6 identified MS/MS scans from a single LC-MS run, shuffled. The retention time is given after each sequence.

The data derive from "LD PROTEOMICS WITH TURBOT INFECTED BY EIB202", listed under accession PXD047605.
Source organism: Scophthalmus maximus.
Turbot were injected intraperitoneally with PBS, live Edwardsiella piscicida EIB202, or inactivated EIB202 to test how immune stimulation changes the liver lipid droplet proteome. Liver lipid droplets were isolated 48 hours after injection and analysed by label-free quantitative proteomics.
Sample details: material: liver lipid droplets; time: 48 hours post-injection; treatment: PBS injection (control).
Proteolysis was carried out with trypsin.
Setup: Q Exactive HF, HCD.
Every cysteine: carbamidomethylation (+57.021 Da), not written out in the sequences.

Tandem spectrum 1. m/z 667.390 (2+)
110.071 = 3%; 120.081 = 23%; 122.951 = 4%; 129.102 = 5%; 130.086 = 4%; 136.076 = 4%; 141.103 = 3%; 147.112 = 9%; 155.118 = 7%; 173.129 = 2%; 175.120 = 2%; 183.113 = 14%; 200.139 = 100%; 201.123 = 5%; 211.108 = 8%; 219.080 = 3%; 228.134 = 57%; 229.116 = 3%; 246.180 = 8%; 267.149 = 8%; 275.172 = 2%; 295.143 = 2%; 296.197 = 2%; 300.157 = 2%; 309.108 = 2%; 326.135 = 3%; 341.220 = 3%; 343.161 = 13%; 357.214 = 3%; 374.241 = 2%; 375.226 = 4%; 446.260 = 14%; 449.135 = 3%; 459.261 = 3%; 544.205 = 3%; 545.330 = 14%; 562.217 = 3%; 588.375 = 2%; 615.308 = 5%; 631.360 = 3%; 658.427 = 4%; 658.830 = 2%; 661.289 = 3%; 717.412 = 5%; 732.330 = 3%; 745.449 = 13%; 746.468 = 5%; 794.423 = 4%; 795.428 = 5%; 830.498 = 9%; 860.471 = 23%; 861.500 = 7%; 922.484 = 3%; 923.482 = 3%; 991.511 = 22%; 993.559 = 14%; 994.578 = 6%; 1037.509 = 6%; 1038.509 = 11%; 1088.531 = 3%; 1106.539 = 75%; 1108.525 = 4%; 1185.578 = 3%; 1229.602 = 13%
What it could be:
1. LNIYIETIVQK	99%
Labelled peaks: 129.102 -> y1-18, 130.086 -> y1-17, 136.076 -> Imm-Y, 147.112 -> y1, 200.139 -> a2, 211.108 -> b2-17, 228.134 -> b2, 275.172 -> y2, 341.220 -> b3, 357.214 -> y3-17, 374.241 -> y3, 588.375 -> y5, 717.412 -> y6, 830.498 -> y7, 993.559 -> y8
RT (min): 54.6

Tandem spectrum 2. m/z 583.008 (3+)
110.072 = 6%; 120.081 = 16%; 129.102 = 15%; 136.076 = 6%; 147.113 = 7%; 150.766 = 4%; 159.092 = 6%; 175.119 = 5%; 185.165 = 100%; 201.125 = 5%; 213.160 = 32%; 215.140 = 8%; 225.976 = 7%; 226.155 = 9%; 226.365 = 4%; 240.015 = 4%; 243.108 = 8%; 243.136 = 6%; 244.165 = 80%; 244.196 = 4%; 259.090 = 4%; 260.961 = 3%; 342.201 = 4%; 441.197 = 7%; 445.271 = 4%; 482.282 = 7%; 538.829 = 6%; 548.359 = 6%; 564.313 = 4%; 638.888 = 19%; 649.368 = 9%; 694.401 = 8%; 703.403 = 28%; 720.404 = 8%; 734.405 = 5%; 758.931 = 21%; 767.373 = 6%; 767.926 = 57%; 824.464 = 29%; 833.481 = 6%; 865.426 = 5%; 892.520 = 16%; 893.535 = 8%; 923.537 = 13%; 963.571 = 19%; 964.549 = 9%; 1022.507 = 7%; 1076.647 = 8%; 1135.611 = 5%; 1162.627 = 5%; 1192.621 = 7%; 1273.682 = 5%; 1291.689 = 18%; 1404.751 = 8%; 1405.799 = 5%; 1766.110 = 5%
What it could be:
1. VLEESLLAHELLGVPK	99%
Labelled peaks: 110.072 -> Imm-H, 129.102 -> y1-18, 147.113 -> y1, 185.165 -> a2, 201.125 -> internal SL, 213.160 -> b2, 226.155 -> y2-18, 244.165 -> y2, 259.090 -> internal EE, 342.201 -> b3, 482.282 -> y9^2, 538.829 -> y10^2, 638.888 -> y12^2, 694.401 -> y13-18^2, 703.403 -> y13^2, 758.931 -> y14-18^2, 767.926 -> y14^2, 824.464 -> y15^2, 892.520 -> y8, 963.571 -> y9, 1076.647 -> y10, 1404.751 -> b13, 1405.799 -> y13
RT (min): 62.7

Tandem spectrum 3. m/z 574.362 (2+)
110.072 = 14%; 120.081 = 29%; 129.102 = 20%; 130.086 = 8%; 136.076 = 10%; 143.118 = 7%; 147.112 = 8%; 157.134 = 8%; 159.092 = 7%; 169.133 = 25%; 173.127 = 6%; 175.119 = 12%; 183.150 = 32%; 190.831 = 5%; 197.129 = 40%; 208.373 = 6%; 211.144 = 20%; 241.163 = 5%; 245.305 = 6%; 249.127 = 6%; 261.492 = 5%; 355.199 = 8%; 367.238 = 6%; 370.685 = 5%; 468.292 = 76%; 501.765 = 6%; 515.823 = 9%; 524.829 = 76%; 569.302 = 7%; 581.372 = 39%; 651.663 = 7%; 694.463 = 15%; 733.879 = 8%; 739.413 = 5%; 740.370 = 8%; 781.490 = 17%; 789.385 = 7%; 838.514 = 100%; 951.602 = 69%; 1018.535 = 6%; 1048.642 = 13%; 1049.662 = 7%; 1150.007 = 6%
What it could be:
1. VPLGSLIPVPR	99%
Labelled peaks: 169.133 -> a2, 175.119 -> y1, 183.150 -> internal PL-28, 197.129 -> b2, 211.144 -> internal PL, 355.199 -> internal PLGS, 367.238 -> b4, 468.292 -> y4, 515.823 -> y10-18^2, 524.829 -> y10^2, 581.372 -> y5, 694.463 -> y6, 781.490 -> y7, 838.514 -> y8, 951.602 -> y9, 1048.642 -> y10
RT (min): 60.7

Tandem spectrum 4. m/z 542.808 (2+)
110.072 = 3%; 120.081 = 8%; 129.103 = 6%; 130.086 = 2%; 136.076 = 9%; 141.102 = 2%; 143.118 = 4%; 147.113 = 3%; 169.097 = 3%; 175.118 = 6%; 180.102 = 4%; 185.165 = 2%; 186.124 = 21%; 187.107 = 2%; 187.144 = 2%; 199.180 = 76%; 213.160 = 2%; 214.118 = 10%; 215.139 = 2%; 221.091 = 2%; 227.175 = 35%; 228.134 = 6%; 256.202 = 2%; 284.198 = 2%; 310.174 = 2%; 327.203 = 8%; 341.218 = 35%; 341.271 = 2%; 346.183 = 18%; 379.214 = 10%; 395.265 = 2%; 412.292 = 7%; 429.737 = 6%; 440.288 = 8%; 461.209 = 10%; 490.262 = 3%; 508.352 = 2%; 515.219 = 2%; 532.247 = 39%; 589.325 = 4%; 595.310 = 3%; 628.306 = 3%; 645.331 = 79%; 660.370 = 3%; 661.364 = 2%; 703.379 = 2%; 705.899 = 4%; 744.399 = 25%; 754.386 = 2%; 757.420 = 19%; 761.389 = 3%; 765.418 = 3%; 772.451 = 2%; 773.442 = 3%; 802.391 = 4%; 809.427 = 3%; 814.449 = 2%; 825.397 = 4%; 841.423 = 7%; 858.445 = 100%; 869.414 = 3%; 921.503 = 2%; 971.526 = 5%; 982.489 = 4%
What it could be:
1. LINVLADNGR	99%
Labelled peaks: 175.118 -> y1, 185.165 -> internal VL-28, 186.124 -> internal NV-28, 199.180 -> a2, 213.160 -> internal VL, 214.118 -> internal NV, 227.175 -> b2, 228.134 -> internal IN, 284.198 -> internal VLA, 327.203 -> internal INV, 341.218 -> b3, 346.183 -> y3, 412.292 -> a4, 440.288 -> b4, 461.209 -> y4, 515.219 -> y5-17, 532.247 -> y5, 628.306 -> y6-17, 645.331 -> y6, 744.399 -> y7, 841.423 -> y8-17, 858.445 -> y8, 971.526 -> y9
RT (min): 31.2

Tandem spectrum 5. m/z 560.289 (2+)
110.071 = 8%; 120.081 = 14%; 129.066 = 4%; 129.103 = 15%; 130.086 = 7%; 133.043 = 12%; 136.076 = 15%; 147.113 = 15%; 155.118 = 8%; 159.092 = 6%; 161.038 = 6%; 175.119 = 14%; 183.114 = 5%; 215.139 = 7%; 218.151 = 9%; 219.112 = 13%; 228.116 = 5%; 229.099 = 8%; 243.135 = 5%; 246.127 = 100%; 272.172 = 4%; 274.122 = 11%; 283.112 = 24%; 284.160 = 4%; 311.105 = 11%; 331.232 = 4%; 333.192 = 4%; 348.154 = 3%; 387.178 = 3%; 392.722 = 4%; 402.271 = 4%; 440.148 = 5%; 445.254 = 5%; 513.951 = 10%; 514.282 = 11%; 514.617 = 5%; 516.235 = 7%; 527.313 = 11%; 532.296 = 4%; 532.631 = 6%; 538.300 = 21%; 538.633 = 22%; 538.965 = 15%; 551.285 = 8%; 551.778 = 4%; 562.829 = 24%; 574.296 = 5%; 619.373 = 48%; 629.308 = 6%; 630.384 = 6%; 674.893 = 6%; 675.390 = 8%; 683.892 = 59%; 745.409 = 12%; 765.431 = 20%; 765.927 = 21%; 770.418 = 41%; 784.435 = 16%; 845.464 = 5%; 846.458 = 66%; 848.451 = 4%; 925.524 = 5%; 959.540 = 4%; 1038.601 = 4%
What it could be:
1. CITDLN(+0.98)ALAK	98%
Labelled peaks: 129.103 -> y1-18, 130.086 -> y1-17, 133.043 -> a1, 147.113 -> y1, 218.151 -> y2, 246.127 -> a2, 274.122 -> b2, 331.232 -> y3, 402.271 -> y4, 551.285 -> precursor-18^2, 551.778 -> precursor-17^2, 630.384 -> y6, 745.409 -> y7, 846.458 -> y8, 959.540 -> y9
RT (min): 37.9

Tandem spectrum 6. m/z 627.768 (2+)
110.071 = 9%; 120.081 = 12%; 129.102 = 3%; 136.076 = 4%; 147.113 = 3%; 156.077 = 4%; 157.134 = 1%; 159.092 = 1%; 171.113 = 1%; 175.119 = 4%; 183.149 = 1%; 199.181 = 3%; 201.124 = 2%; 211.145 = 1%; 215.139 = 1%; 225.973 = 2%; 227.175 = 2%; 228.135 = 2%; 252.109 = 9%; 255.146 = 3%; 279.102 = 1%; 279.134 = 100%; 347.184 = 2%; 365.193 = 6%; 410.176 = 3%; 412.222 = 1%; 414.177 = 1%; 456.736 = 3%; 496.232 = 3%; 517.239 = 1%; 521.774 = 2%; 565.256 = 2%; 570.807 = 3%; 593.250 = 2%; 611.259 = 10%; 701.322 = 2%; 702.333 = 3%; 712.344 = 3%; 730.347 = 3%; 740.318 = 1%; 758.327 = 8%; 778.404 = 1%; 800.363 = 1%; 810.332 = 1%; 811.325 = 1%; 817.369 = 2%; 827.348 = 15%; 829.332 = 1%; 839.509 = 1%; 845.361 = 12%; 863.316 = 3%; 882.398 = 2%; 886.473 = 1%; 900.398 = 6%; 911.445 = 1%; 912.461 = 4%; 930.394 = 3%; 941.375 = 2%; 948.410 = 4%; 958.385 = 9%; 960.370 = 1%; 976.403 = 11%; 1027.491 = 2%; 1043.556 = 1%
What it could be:
1. HNIMDFSMPY	99%
Labelled peaks: 110.071 -> Imm-H, 120.081 -> Imm-F, 136.076 -> Imm-Y, 228.135 -> internal NI, 252.109 -> b2, 279.134 -> y2, 347.184 -> b3-18, 365.193 -> b3, 410.176 -> y3, 414.177 -> b7-18^2, 496.232 -> b4, 593.250 -> b5-18, 611.259 -> b5, 740.318 -> b6-18, 758.327 -> b6, 817.369 -> a7, 827.348 -> b7-18, 845.361 -> b7, 948.410 -> a8, 958.385 -> b8-18, 976.403 -> b8
RT (min): 59.9